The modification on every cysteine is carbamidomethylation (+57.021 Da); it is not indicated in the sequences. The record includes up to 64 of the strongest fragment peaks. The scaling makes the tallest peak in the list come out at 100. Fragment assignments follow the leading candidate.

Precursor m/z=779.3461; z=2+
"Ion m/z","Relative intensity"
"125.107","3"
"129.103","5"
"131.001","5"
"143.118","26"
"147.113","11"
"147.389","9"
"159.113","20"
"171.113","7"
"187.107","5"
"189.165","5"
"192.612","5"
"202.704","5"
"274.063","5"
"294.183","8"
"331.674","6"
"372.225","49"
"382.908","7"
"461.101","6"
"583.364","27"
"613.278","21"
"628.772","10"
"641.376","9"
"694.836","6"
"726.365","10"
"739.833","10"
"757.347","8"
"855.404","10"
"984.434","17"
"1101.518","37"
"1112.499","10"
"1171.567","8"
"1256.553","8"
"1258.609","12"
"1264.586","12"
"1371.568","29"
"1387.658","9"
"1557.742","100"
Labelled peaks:
613.278 → y5+
726.365 → y6+
855.404 → y7+
984.434 → y8+
1112.499 → y9+
1256.553 → y11+
628.772 → y11++
1371.568 → y12+
187.107 → b2+
159.113 → a2+
Peptide: SVDGSQEELGYMSR, 99%
Molecular formula: C63H100N18O26S; Calculated mass: 1556.6777 Da; Precursor error: -0.0 ppm; Backbone bonds with an ion: 7 of 13; Cleavage: one end was not made by the enzyme; Order not fixed by the main ion series: S1-V2, G4-S5, G10-R14

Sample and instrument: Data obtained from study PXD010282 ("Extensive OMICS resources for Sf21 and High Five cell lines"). The study's record names Spodoptera frugiperda and Trichoplusia ni. Sample details: strain: High Five; material: cells; extract: tryptic peptides, high pH reversed-phase prefractionated; method: MaxQuant Andromeda peak list, HCD FTMS. Enzyme: trypsin. Charge deconvolution was applied to those fragments whose charge was readable.